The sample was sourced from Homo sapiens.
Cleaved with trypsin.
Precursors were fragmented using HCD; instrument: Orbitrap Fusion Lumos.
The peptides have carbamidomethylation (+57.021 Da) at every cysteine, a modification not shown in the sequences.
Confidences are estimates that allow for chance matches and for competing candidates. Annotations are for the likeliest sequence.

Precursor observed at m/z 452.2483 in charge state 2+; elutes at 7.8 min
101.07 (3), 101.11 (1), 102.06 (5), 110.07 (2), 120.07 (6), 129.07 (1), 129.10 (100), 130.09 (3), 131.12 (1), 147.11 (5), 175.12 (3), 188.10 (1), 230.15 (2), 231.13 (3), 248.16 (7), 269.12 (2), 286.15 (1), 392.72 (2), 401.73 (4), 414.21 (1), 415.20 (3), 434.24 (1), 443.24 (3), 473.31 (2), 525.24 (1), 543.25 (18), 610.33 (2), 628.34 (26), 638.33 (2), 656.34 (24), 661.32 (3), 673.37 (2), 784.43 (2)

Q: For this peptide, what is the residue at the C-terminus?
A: Lysine, i.e. K.

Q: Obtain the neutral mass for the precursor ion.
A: It comes to 902.482 Da, via (m/z − 1.00728) × 2.

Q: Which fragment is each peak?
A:
147.11  y1
248.16  y2
414.21  b3
543.25  b4
656.34  b5
129.10  y1-H2O
130.09  y1-NH3
230.15  y2-H2O
231.13  y2-NH3
525.24  b4-H2O
638.33  b5-H2O
101.07  a1
628.34  a5
443.24  precursor-H2O²⁺
415.20  internal-REE
101.11  imm(K)
102.06  imm(E)

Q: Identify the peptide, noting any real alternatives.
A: QREELTK, 0.98

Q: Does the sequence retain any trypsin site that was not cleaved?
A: missed=1; after R2.

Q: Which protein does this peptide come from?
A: Kinesin-like protein KIF21A (KIF21A, Q7Z4S6), residues 953 to 959.

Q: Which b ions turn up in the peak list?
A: b3, b4 and b5.